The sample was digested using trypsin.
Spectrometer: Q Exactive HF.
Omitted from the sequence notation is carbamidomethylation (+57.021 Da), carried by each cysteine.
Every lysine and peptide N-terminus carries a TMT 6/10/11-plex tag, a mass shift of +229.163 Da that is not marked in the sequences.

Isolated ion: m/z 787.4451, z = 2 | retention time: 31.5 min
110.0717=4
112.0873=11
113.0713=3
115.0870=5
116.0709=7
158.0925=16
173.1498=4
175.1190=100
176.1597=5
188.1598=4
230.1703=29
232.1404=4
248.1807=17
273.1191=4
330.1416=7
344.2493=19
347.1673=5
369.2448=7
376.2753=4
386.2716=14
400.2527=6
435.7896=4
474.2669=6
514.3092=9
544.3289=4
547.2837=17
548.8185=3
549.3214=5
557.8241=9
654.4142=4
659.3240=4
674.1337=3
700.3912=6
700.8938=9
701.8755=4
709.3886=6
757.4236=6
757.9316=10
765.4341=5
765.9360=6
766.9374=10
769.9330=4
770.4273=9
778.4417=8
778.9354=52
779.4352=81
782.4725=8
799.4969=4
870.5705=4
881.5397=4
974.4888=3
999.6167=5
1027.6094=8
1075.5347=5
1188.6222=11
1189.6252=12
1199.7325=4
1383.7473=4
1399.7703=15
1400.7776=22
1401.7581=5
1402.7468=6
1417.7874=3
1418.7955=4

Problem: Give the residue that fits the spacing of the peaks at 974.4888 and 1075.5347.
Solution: The step is 101.0459; threonine (T) has residue mass 101.0477 and matches it.

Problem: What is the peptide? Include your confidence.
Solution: RLTAQVESLGDR
Confidence in the match: 0.99

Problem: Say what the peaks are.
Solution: 175.1190 y(1), 779.4352 precursor-NH3^2 M+1, 778.9354 precursor-NH3^2, 230.1703 tag ion, 1400.7776 b(11) M+1, 547.2837 y(5), 158.0925 y(1)-NH3, 1399.7703 b(11), 386.2716 b(1), 1189.6252 y(11) M+1, 1188.6222 y(11), 112.0873 imm R-NH3, 700.8938 b(11)^2 M+1, 557.8241 b(8)^2, 514.3092 b(7)^2, 1027.6094 b(7), 778.4417 precursor-H2O^2, 782.4725 b(5)-NH3, 330.1416 y(3)-NH3, 700.3912 b(11)^2, 999.6167 a(7), 347.1673 y(3), 1075.5347 y(10), 881.5397 b(6)-NH3, 799.4969 b(5), 654.4142 b(4)-NH3, 273.1191 y(2)-NH3, 548.8185 b(8)-H2O^2, 974.4888 y(9)

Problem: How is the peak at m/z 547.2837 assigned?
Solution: That peak, m/z 547.2837, is y(5): the last 5 residues (SLGDR), charge 1+.

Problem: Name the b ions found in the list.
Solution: b1, b5, b7, b8 and b11.

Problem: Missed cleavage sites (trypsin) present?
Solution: Cleavage was missed after R1, for a total of 1.

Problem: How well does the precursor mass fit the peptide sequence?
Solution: Using the theoretical m/z of 787.4466, one obtains an error of -1.9 ppm.